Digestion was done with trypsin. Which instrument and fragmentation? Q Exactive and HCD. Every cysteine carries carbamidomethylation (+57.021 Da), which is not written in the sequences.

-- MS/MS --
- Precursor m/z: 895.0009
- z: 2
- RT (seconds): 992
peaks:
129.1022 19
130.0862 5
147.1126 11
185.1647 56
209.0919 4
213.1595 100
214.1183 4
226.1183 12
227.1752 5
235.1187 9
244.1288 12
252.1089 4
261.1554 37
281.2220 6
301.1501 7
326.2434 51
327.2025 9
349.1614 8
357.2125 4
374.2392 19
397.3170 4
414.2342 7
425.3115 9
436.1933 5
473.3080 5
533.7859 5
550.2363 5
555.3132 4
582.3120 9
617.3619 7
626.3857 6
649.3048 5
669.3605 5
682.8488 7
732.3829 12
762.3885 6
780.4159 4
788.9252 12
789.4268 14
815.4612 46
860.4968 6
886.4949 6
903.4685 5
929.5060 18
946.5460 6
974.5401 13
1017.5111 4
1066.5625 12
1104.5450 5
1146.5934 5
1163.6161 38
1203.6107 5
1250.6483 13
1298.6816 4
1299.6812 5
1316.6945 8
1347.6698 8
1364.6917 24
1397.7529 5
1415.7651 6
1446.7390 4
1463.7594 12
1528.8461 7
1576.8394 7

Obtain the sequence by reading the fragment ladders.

The precursor at m/z 895.0009, charge 2+, has a neutral mass of 1787.987 Da.

The y ions, taken from the C-terminus, build up from water plus a proton (19.018):
y1 147.1126: +128.0948 = K
y2 261.1554: +114.0428 = N
y3 374.2392: +113.0838 = L/I
y4 473.3080: +99.0688 = V
y6 617.3619: +144.0539 = a gap (could be G + S, in either order)
y8 815.4612: +198.0993 = a gap (could be P + T, in either order)
y9 929.5060: +114.0448 = N
y10 1066.5625: +137.0565 = H
y11 1163.6161: +97.0536 = P
y12 1250.6483: +87.0322 = S
y13 1364.6917: +114.0434 = N
y14 1463.7594: +99.0677 = V
y15 1576.8394: +113.0800 = L/I
What is left from the last y ion to MH+: 212.16 = a gap (could be L/I + V, in either order)

From the N-terminus, the b series, with one proton (1.007) as its origin:
b2 213.1595: +212.1522 = a gap (could be L/I + V, in either order)
b3 326.2434: +113.0839 = L/I
b4 425.3115: +99.0681 = V
b6 626.3857: +201.0742 = a gap (could be N + S, in either order)
b8 860.4968: +234.1111 = a gap (could be A + Y, or F + S, or H + P, in either order)
b9 974.5401: +114.0433 = N
b? 1316.6945: +342.1544 = a stretch of undetermined residues
b? 1415.7651: +99.0706 = V
b? 1528.8461: +113.0810 = L/I
Spacing between the final b ion and MH+ minus water: 242.14 = a gap (could be E + L/I, or K + N, in either order)

What the steps support is <212.1522>LVNSPHN<198.0993><144.0539>VLNK; they leave the rest open. Mass does not tell L from I, so L stands for either.

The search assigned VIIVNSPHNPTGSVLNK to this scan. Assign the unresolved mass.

VI accounts for the 212.1522 gap (calc. 212.152).
PT accounts for the 198.0993 gap (calc. 198.100).
GS accounts for the 144.0539 gap (calc. 144.053).
Whole peptide: calculated 1787.989 Da, measured 1787.987.

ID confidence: 0.99
Peaks accounted for: y1-H2O (129.10); y1-NH3 (130.09); y1 (147.11); a2 (185.16); b2 (213.16); internal VN (214.12); internal II (227.18); internal PH (235.12); y2-NH3 (244.13); internal HN (252.11); y2 (261.16); internal VNS (301.15); b3 (326.24); internal IVN (327.20); internal PHN (349.16); y3-NH3 (357.21); y3 (374.24); a4 (397.32); internal IVNS (414.23); b4 (425.31); internal NSPH (436.19); y4 (473.31); y10^2 (533.79); internal PTGSVL (555.31); y11^2 (582.31); y6 (617.36); b6 (626.39); y13^2 (682.85); y14^2 (732.38); y15-NH3^2 (780.42); y15^2 (788.93); y15^2+i (789.43); y8 (815.46); b8 (860.50); precursor-NH3^2 (886.49); y9 (929.51); a9 (946.55); b9 (974.54); y10 (1066.56); y11-NH3 (1146.59); y11 (1163.62); y12 (1250.65); b13-H2O (1298.68); b13-H2O+i (1299.68); b13 (1316.69); y13-NH3 (1347.67); y13 (1364.69); b14-H2O (1397.75); b14 (1415.77); y14-NH3 (1446.74); y14 (1463.76); b15 (1528.85); y15 (1576.84)